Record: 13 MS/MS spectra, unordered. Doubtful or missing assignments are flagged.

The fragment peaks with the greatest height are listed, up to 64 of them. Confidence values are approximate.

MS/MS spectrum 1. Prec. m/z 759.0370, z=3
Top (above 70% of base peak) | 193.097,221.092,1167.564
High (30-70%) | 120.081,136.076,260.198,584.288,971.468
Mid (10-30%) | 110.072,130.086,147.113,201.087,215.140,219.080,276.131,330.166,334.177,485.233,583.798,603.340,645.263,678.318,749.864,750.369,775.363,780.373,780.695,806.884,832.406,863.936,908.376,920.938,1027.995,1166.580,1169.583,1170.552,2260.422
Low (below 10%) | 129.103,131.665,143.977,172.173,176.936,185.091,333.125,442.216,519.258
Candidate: GYLTDLNSMIPTHGGDIN[+0.9840]DIK
Certainty: 0.95
Calculated mass: 2274.0838 Da
Order taken from the database: G1-Y2, D5-L6, S8-I10, P11-T12, G14-D16, I17-D19
Peak annotations:
immonium H	110.072
y1-H2O	129.103
y1-NH3	130.086
immonium Y	136.076
y1	147.113
a2	193.097
internal LT	215.140
internal SM	219.080
b2	221.092
y2	260.198
internal LTD	330.166
internal NSM	333.125
b3	334.177
y9 2+	485.233
y11 2+	584.288
y5	603.340
y14 2+	749.864
y14 2+ iso1	750.369
y15 2+	806.884
y8	832.406
y17 2+	920.938
y18 2+	971.468
y19 2+	1027.995
y11	1167.564

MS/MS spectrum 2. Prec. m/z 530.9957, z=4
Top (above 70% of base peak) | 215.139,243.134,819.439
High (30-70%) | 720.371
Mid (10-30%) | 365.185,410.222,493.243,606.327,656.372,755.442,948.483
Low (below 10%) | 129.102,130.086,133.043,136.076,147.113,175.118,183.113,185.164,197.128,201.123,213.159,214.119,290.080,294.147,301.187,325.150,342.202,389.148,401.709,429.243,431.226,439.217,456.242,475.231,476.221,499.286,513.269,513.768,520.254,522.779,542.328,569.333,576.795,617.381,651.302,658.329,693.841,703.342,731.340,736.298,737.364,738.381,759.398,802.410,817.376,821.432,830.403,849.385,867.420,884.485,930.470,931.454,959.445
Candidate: VC[+57.0215]EVC[+57.0215]SAYLGLH[+57.0215]DNDRR
Certainty: 0.20
Alternatives: VC[+57.0215]EVC[+57.0215]SAYLGLHD[+57.0215]NDRR (0.05); VC[+57.0215]EVC[+57.0215]SAYLGLHDND[+57.0215]RR (0.05)
Positional isomers that this scan does not fully resolve.
Peak annotations for the leading candidate:
immonium C(cam)	133.043
immonium Y	136.076
y1	175.118
b3	389.148
y10 3+	439.217
y8 2+	520.254
y9 2+	576.795
y10 2+	658.329
y11 2+	693.841
y12 2+	737.364
y13 2+	817.376

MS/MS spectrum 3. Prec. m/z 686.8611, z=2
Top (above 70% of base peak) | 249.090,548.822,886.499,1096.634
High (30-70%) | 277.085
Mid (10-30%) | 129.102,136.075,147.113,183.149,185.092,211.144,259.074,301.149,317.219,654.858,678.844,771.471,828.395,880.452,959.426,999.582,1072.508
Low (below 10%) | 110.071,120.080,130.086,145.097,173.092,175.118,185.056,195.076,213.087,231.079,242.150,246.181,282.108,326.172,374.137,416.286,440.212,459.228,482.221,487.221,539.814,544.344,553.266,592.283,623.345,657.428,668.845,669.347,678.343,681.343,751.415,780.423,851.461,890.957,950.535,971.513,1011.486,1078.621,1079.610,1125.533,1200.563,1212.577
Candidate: M[+15.9949]EPLN[+0.9840]NLQVAVK
Certainty: 0.95
Calculated mass: 1371.7068 Da
Order taken from the database: M1-E2
Peak annotations:
y1-H2O	129.102
y1-NH3	130.086
y1	147.113
internal PL-CO	183.149
internal PL	211.144
b2-CH4SO	213.087
internal LQ	242.150
y2	246.181
a2	249.090
b2-H2O	259.074
b2	277.085
y3	317.219
internal PLN[+0.9840]	326.172
b3	374.137
y4	416.286
internal PLN[+0.9840]N	440.212
a4	459.228
b4	487.221
y5	544.344
y10 2+	548.822
prec-CH4SO 2+	654.858
y6	657.428
prec-NH3 2+	678.343
y7	771.471
y8	886.499
y9	999.582
y10-NH3	1079.610
y10	1096.634

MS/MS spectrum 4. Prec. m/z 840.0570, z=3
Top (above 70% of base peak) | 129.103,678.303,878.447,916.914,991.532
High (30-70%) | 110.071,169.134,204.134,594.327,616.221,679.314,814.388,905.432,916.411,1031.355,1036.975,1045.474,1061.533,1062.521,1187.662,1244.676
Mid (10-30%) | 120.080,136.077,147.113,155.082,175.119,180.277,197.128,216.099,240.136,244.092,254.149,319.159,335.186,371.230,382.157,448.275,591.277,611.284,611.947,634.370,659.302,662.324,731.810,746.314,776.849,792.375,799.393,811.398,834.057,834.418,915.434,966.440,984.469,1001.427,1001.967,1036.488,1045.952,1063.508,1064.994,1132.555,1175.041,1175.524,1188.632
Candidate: NEENEQDGDLEGPVIDESVLSTK selected as M+1
Certainty: 0.90
Calculated mass: 2516.1402 Da
Order taken from the database: N1-E2, E3-E5, Q6-D9, L10-E11, P13-V14, D16-E17, S18-V19, L20-T22
Peak annotations:
y1-H2O	129.103
y1	147.113
a2	216.099
b2	244.092
internal GPV	254.149
y4	448.275
y11 2+	594.327
b5	616.221
y6	634.370
prec-NH3 3+	834.057
y8	878.447
y9	991.532
b9	1031.355
y11	1187.662
y12	1244.676

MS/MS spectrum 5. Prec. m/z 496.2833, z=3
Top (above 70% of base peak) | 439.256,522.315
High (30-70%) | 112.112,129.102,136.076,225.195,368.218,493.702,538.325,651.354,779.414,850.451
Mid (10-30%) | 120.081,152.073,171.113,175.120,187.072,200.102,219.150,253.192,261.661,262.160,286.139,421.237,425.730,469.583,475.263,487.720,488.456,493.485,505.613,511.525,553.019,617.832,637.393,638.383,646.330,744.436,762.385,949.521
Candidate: [+26.0157]-ILDAVVAQEPLHR
Certainty: 0.90
Calculated mass: 1485.8304 Da
Order taken from the database: I1-L2, P10-H12
Peak annotations:
a1	112.112
internal AV	171.113
y1	175.120
internal DA	187.072
internal AQ	200.102
a2	225.195
b2	253.192
y4 2+	261.661
internal DAV	286.139
b3	368.218
y7 2+	425.730
b4	439.256
y8 2+	475.263
y4	522.315
b5	538.325
y11 2+	617.832
b6	637.393
y5	651.354
y6-NH3	762.385
y6	779.414
y7	850.451
y8	949.521

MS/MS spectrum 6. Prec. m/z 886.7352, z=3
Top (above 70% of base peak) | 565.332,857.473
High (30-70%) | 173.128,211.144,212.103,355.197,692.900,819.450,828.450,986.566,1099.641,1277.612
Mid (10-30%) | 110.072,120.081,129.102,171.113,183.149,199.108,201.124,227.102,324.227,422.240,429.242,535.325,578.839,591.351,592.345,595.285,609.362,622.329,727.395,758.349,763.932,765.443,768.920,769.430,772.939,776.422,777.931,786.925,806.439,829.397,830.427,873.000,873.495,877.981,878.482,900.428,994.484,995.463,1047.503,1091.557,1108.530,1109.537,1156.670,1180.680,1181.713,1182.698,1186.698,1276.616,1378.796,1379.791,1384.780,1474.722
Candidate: KLLAPDMFTESDDM[+15.9949]FAAYFDSAR selected as M+1
Certainty: 0.85
Calculated mass: 2656.1825 Da
Order taken from the database: K1-M7, F8-M14, F19-R23
Peak annotations:
immonium F	120.081
y5	595.285
y6	758.349
b7	769.430
y7	829.397
y8	900.428
y9	1047.503

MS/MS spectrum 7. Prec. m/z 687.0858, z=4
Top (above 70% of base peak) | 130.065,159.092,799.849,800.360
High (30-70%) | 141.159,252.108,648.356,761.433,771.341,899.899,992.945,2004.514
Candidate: NHPSVIIWSLGN[+0.9840]ESGHGANHDALYR
Certainty: 0.45
Alternatives: NHPSVIIWSLGNESGHGAN[+0.9840]HDALYR (0.35)
Positional isomers that this scan does not fully resolve.
Peak annotations for the leading candidate:
immonium W	159.092
b2	252.108
b6	648.356
b7	761.433
y14 2+	771.341
y15 2+	799.849
y17 2+	899.899
y18 2+	992.945

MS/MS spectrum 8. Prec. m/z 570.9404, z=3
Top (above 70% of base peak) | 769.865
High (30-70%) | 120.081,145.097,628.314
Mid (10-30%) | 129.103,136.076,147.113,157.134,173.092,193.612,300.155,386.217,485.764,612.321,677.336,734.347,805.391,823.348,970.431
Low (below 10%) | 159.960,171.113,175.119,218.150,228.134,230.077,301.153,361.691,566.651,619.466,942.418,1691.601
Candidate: TAADELEAFLGGGAPGGR plus a sodium ion in place of a proton (+21.982 Da), site not determined
Certainty: 0.90
Peak annotations:
immonium F	120.081
a2	145.097
internal LG	171.113
b2	173.092
y1	175.119
y4 2+	193.612
internal LGG	228.134
y4	386.217
y13 2+	612.321
y8	628.314
y15 2+	734.347
y16 2+	769.865
y17 2+	805.391
b8	823.348
a9	942.418
b9	970.431

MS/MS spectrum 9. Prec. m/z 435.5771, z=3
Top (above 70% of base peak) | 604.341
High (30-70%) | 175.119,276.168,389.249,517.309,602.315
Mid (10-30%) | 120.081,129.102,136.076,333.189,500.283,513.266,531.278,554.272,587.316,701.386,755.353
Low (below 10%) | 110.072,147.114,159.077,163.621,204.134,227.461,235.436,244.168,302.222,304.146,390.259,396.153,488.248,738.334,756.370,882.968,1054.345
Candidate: KLSSN[+0.9840]AVSQITR
Certainty: 0.95
Calculated mass: 1303.7096 Da
Order taken from the database: K1-N5
Peak annotations:
y1	175.119
y2	276.168
y3	389.249
y4-NH3	500.283
b5-H2O	513.266
y4	517.309
b5	531.278
y5-NH3	587.316
b6	602.315
y5	604.341
b7	701.386

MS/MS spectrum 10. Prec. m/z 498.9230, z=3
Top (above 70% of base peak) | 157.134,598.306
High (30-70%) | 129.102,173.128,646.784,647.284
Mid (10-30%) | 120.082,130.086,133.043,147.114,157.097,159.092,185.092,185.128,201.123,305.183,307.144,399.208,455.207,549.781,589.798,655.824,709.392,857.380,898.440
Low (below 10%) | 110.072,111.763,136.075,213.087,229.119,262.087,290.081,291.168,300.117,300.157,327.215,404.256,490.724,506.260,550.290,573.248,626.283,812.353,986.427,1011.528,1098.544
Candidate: ALDPSLDNHQVSAK
Certainty: 0.99
Calculated mass: 1493.7474 Da
Order taken from the database: A1-L2, D7-Q10, S12-A13
Peak annotations:
immonium H	110.072
y1-H2O	129.102
y1-NH3	130.086
y1	147.114
internal PS-CO	157.097
a2	157.134
internal PS	185.092
b2	185.128
y2-NH3	201.123
internal DP	213.087
internal LD	229.119
b3	300.157
y3	305.183
y11 3+	399.208
y4	404.256
y9 2+	506.260
y10 2+	549.781
y11-NH3 2+	589.798
y11 2+	598.306
y12 2+	655.824
y8	898.440
y9	1011.528
y10	1098.544

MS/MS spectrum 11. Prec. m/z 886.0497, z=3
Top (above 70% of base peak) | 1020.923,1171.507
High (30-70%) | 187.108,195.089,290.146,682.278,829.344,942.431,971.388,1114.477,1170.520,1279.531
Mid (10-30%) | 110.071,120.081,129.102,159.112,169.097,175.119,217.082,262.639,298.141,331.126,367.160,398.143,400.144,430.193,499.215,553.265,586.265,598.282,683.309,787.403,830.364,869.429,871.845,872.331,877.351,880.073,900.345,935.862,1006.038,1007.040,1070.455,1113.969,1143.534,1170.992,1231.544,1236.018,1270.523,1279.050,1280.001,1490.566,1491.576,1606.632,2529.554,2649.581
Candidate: VSENSVVAAGHDC[+57.0215]C[+57.0215]PMLFNYDDR
Certainty: 0.99
Calculated mass: 2655.1152 Da
Order taken from the database: V1-S2, H11-D12, P15-M16, N19-D21
Peak annotations:
immonium H	110.071
immonium F	120.081
a2	159.112
b2-H2O	169.097
y1	175.119
b2	187.108
internal GH	195.089
internal SE	217.082
y2	290.146
b3-H2O	298.141
internal SEN	331.126
b4	430.193
b5-H2O	499.215
b6-H2O	598.282
y5	682.278
y6	829.344
y13 2+	871.845
y14 2+	900.345
y15 2+	935.862
y7	942.431
y16 2+	971.388
y17 2+	1020.923
y18 2+	1070.455
y19 2+	1113.969
y19 2+ iso1	1114.477
y9	1170.520
y20 2+	1170.992
y22-NH3 2+	1270.523
y11	1490.566
y11 iso1	1491.576

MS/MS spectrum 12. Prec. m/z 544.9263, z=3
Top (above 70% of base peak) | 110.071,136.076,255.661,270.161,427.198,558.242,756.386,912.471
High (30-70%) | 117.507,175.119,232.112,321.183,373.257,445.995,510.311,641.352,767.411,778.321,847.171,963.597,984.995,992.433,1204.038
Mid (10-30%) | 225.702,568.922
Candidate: WLE[-18.0106]M[+15.9949]YGVDMHVVR
Certainty: 0.60
Alternatives: W[+15.9949]LE[-18.0106]MYGVDMHVVR (0.30)
Positional isomers that this scan does not fully resolve.
Peak annotations for the leading candidate:
immonium H	110.071
immonium Y	136.076
y1	175.119
y4 2+	255.661
y5 2+	321.183
y3	373.257
y4	510.311
b4	558.242
y5	641.352
y6	756.386
b6	778.321
y8	912.471
b8	992.433

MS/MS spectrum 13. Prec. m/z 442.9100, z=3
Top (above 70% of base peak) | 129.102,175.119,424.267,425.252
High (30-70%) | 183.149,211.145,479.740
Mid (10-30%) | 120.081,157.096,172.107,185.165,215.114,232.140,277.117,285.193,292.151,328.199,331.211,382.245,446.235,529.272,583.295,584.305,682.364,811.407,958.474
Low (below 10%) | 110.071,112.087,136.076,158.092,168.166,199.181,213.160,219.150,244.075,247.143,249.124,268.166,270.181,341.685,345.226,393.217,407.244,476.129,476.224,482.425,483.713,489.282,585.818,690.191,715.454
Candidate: GVLVFEVHN[+0.9840]GVR
Certainty: 0.98
Calculated mass: 1325.7092 Da
Order taken from the database: G1-V2, G10-V11
Peak annotations:
immonium H	110.071
immonium R-NH3	112.087
immonium F	120.081
a2	129.102
b2	157.096
y1-NH3	158.092
y1	175.119
internal VL-CO	185.165
internal VL	213.160
internal VF-CO	219.150
internal VF	247.143
internal FE-CO	249.124
b3	270.181
internal FE	277.117
y5 2+	292.151
y3	331.211
y6 2+	341.685
y4	446.235
y8 2+	479.740
y9 2+	529.272
y5	583.295
y10 2+	585.818
y6	682.364
y7	811.407
y8	958.474

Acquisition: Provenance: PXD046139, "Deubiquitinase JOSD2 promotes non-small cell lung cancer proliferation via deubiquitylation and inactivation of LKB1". This one is from Homo sapiens. The digesting enzyme was trypsin. Mass spectrometer: Q Exactive Plus. Fragmentation method: HCD.